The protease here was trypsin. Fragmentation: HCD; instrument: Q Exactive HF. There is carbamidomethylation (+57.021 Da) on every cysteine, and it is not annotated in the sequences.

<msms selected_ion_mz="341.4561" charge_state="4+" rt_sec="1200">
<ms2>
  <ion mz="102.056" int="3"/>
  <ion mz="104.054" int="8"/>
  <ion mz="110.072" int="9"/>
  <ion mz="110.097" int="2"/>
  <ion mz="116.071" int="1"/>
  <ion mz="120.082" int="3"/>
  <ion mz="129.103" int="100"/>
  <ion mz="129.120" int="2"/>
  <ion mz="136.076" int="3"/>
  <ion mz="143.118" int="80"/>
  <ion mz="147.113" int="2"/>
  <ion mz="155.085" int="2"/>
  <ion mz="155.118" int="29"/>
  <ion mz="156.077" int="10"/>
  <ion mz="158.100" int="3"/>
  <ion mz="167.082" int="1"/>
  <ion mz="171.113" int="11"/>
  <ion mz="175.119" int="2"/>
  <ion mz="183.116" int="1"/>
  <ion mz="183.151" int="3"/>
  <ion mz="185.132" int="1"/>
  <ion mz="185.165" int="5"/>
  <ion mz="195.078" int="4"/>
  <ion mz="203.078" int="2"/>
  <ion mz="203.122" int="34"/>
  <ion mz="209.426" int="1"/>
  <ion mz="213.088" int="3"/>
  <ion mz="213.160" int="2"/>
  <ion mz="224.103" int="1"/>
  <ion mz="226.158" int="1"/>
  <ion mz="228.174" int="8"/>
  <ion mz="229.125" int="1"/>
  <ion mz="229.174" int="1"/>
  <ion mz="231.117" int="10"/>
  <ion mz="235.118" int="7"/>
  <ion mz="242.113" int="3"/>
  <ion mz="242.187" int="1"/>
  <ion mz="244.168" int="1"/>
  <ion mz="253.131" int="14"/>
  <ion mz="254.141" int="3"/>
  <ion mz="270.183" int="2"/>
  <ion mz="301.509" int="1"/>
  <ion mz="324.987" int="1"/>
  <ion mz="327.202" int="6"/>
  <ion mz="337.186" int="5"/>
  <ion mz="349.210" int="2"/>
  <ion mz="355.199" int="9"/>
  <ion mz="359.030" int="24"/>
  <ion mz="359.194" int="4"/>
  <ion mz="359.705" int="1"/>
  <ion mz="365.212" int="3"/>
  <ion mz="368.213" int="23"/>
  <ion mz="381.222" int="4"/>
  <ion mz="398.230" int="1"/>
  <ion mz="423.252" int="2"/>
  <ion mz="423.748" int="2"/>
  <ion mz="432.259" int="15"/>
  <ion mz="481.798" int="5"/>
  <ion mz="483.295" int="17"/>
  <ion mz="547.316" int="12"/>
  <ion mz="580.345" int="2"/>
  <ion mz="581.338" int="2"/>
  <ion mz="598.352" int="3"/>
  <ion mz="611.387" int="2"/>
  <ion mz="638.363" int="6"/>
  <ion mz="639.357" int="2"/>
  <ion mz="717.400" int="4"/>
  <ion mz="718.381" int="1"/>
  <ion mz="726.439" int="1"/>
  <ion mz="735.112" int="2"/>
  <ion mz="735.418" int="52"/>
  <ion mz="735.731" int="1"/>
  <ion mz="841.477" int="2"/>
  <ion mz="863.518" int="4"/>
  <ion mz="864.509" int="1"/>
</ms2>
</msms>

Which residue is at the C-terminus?
That is histidine (H).

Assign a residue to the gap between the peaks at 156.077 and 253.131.
Between the peaks lies a gap of 97.054, matching proline (P), for which the residue mass is 97.053.

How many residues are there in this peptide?
Its length is 13 residues.

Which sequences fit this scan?
GLVMVKPGSIKPH
Confidence: 99%
Also possible: n/a

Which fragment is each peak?
- y1+, 156.077
- y2+, 253.131
- y3+, 381.222
- y5+, 581.338
- y6+, 638.363
- y7+, 735.418
- y7++, 368.213
- y8+, 863.518
- y8++, 432.259
- y9++, 481.798
- y10++, 547.316
- y10+++, 365.212
- y11+++, 398.230
- y12++++, 327.202
- b2+, 171.113
- b3+, 270.183
- y2-H2O+, 235.118
- y7-H2O+, 717.400
- y7-NH3+, 718.381
- y8-H2O++, 423.252
- y8-NH3++, 423.748
- a2+, 143.118
- a3+, 242.187
- internal-LV-CO, 185.165
- internal-VM-CO, 203.122
- internal-LV, 213.160
- internal-PGS-H2O, 224.103
- internal-KP, 226.158
- internal-VM, 231.117
- internal-PGS, 242.113
- internal-PGSI, 355.199
- internal-PGSIK, 483.295
- internal-PGSIKP, 580.345
- imm. M, 104.054
- imm. H, 110.072